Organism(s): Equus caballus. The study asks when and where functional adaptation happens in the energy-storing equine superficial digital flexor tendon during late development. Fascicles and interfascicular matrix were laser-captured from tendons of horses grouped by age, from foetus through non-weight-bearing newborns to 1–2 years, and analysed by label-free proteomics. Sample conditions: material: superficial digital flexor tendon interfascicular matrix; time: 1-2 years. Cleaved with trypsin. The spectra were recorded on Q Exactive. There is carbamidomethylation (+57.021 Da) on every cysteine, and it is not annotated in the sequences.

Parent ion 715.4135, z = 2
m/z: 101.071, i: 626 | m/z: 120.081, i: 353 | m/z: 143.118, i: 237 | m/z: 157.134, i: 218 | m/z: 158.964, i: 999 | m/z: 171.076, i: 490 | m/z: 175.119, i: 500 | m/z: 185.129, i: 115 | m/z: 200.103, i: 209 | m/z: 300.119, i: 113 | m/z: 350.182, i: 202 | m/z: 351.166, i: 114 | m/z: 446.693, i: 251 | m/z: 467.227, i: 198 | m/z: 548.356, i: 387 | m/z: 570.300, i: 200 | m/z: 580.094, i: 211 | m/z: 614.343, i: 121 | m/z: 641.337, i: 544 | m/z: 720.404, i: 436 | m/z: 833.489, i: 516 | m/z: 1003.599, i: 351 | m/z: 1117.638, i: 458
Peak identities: 101.071: imm. Q, 120.081: imm. F, 157.134: a_2, 175.119: y_1, 185.129: b_2, 200.103: int. AQ, 467.227: b_5-NH3, 548.356: y_4, 614.343: y_11-H2O++, 720.404: y_6, 833.489: y_7, 1003.599: y_9, 1117.638: y_10
Best hit: IAQNGILGDFILR (prob. 99%)
Monoisotopic mass: 1428.8089 Da
Error: +2.5 ppm
Share of listed intensity explained: 57%
Bonds covered: 7 of 12
Source protein: Inter-alpha-trypsin inhibitor heavy chain 5 (ITIH5, F6QBB1)
Species: Equus caballus
Neutral mass: 1428.812 Da